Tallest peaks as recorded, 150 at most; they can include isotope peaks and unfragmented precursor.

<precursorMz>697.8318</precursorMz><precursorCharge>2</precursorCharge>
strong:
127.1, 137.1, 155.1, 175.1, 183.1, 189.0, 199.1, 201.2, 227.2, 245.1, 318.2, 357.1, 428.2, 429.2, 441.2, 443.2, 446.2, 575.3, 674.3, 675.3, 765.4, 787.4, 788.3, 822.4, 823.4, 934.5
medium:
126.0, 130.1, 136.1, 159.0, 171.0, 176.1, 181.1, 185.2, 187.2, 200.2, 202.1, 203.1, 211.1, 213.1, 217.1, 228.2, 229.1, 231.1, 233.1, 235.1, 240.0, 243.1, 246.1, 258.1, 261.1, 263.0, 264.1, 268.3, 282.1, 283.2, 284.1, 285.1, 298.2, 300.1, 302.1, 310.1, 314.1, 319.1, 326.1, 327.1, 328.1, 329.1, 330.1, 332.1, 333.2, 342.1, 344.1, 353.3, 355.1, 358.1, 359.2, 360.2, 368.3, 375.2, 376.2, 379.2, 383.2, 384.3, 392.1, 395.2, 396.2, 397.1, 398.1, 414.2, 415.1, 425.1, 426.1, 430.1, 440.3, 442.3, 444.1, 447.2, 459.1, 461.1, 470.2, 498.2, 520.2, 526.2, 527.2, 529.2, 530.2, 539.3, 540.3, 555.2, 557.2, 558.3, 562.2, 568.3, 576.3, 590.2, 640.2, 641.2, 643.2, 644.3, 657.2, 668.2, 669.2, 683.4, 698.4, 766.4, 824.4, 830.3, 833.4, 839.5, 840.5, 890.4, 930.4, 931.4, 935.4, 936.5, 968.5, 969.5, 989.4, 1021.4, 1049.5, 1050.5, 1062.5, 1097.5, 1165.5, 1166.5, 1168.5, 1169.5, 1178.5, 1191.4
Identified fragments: y1 +K[+8.0142] at 155.1; y2 +Y at 318.2; y3 +Q at 446.2; y4 +E at 575.3; y5 +V at 674.3; y6 +I at 787.4; y7 +F at 934.5; y8 +D at 1049.5; y9 +E at 1178.5; b2 +ES at 217.1; b4 +ED at 461.1; y1-H2O at 137.1; y2-H2O at 300.1; y3-H2O at 428.2; y4-H2O at 557.2; b2-H2O at 199.1; b3-H2O at 328.1; b4-H2O at 443.2; b5-H2O at 590.2; b8-H2O at 931.4; a2 at 189.0; Y immonium at 136.1; b4-H2O isotope at 444.1; y3 isotope at 447.2; y4 isotope at 576.3; y5 isotope at 675.3; y6 isotope at 788.3
Peptide matches: {"ESEDFIVEQYK[+8.0142]": "99%"}
PTMs: a heavy SILAC label on K11
Chemical formula: C56[13C]6H91N11[15N]2O23
Error: -0.2 ppm
Protein match: DNA replication licensing factor MCM6 (MCM6, Q14566)
Measured neutral mass: 1393.649 Da
Order not fixed by the main ion series: E1-S2

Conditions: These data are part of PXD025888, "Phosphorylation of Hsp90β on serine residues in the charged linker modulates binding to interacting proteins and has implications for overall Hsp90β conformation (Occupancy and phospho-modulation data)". The sample analysed here came from Homo sapiens. Instrument: Orbitrap Fusion. Fragment m/z values are accurate only to about 0.5.